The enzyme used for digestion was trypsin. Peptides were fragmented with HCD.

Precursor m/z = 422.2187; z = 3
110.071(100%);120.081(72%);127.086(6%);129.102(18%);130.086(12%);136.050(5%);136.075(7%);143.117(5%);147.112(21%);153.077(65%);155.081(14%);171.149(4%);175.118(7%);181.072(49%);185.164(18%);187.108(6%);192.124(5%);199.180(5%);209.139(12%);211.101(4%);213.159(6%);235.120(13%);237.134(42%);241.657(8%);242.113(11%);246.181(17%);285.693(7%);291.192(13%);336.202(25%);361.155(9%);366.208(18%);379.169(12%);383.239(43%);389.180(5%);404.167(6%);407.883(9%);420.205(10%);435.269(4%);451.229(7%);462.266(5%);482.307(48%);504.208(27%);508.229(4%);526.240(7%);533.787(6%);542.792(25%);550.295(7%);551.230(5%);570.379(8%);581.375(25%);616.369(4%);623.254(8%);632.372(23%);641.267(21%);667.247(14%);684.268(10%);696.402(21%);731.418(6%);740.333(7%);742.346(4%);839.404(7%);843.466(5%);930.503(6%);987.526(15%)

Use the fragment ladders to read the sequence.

Neutral precursor mass: 1263.634 Da, from m/z 422.2187 at charge 3+.

y series read C-terminus first; origin at water plus a proton (19.018):
y1 147.112: +128.094 = K
y2 246.181: +99.069 = V
y3 383.239: +137.058 = H
y4 482.307: +99.068 = V
y5 581.375: +99.068 = V
y6 696.402: +115.027 = D
y7 843.466: +147.064 = F
y8 930.503: +87.037 = S
y9 987.526: +57.023 = G
From the end of the y ladder to the whole peptide (MH+): 277.12 = tentatively N + Y, order unknown

From the N-terminus, the b series, with one proton (1.007) as its origin:
b1 181.072: +180.065 = H with the terminal +43.01
b? 684.268: +503.196 = unidentified residues

Given the precursor mass, the b ion at 181.072 and the y ion at 987.526 break bonds that are 97.05 apart: P

For the matched peptide, [Carbamyl]-HPGSFDVVHVK, the calculated mass is 1263.636 Da.

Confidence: firm, 99%
Matched peaks: 110.071 Imm-H, 120.081 Imm-F, 127.086 int(PG-28), 129.102 y1-18, 130.086 y1-17, 147.112 y1, 153.077 a1, 155.081 int(PG), 181.072 b1, 192.124 y3^2, 209.139 int(VH-28), 237.134 int(VH), 241.657 y4^2, 242.113 int(PGS), 246.181 y2, 291.192 y5^2, 336.202 int(VVH), 366.208 y3-17, 383.239 y3, 389.180 int(PGSF), 404.167 b4-18, 435.269 int(VVHV), 451.229 int(DVVH), 482.307 y4, 504.208 int(PGSFD), 533.787 y10-18^2, 542.792 y10^2, 551.230 b5-18, 581.375 y5, 684.268 b6, 696.402 y6, 843.466 y7, 930.503 y8, 987.526 y9